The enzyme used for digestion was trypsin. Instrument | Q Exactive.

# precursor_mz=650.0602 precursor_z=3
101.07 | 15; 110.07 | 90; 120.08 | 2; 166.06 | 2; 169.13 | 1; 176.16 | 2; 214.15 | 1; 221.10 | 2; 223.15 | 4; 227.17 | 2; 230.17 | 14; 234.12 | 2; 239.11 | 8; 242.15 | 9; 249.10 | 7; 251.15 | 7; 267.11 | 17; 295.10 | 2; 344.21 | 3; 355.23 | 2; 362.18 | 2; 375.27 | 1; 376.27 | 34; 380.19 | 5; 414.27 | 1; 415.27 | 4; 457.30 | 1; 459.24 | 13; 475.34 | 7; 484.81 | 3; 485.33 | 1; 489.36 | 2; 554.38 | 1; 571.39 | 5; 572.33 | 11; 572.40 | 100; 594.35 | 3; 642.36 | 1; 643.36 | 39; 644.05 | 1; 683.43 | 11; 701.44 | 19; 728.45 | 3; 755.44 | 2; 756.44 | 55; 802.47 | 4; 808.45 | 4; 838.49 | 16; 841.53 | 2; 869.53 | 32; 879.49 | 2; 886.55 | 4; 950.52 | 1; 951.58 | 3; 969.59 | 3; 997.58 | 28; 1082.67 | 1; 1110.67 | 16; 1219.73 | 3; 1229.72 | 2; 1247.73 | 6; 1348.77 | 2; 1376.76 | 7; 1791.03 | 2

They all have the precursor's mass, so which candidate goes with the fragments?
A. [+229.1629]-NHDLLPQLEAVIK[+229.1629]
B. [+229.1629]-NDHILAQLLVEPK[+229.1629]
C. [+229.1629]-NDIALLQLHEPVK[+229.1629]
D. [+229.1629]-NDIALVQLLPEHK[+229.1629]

C fits best. Matched b and y ion counts: 3 for A, 5 for B, 16 for C and 6 for D.

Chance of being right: 0.99
Assignments: y3 = 572.40; imm H = 110.07; b5 = 756.44; b4 = 643.36; y1 = 376.27; b6 = 869.53; b7 = 997.58; y4 = 701.44; int(HE) = 267.11; y5 = 838.49; b8 = 1110.67; imm Q = 101.07; intact tag = 230.17; b2 = 459.24; y4-H2O = 683.43; b3 = 572.33; int(LQ) = 242.15; int(HE-CO) = 239.11; int(LH) = 251.15; y2 = 475.34; int(HE-H2O) = 249.10; b10 = 1376.76; b9 = 1247.73; int(LHE) = 380.19; int(LH-CO) = 223.15; y6 = 951.58; a5 = 728.45; a9 = 1219.73; b1 = 344.21; a7 = 969.59; a6 = 841.53; int(LLQ) = 355.23; b9-H2O = 1229.72; a10 = 1348.77; int(LHE-H2O) = 362.18; int(LL) = 227.17; a8 = 1082.67; int(LQ-CO) = 214.15; p-H2O^3 = 644.05; y3-H2O = 554.38